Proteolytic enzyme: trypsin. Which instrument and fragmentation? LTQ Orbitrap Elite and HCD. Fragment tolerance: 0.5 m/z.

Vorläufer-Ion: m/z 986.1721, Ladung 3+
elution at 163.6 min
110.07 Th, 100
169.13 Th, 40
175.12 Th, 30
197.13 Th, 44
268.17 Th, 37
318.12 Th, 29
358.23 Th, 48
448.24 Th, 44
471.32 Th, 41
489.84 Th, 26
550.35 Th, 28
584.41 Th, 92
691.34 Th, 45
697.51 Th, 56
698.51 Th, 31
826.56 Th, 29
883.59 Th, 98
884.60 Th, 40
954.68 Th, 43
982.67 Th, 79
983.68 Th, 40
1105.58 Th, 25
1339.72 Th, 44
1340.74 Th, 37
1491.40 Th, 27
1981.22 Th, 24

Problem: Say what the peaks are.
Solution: y(1) +R at 175.12, y(3) +IC[Carbamidomethyl] at 448.24, y(5) +QD at 691.34, y(8) +IWD at 1105.58, y(10) +SF at 1339.72, b(1) +[TMT6plex]-Q at 358.23, b(2) +L at 471.32, b(3) +L at 584.41, b(4) +L at 697.51, b(5) +E at 826.56, b(6) +G at 883.59, b(7) +V at 982.67, y(2)-NH3 at 318.12, a(7) at 954.68, Imm-H at 110.07, b(4) M+1 at 698.51, b(6) M+1 at 884.60, b(7) M+1 at 983.68, y(10) M+1 at 1340.74

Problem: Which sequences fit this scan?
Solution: [TMT6plex]-QLLLEGVPVAC[Carbamidomethyl]AHSFIWDQDIC[Carbamidomethyl]R (confidence 99%)

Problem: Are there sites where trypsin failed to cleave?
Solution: No.

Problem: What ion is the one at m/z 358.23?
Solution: You are looking at b(1) at m/z 358.23, which corresponds to the first residue (Q), charge 1+.

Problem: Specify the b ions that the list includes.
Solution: b1, b2, b3, b4, b5, b6 and b7.

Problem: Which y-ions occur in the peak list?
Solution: y1, y3, y5, y8 and y10.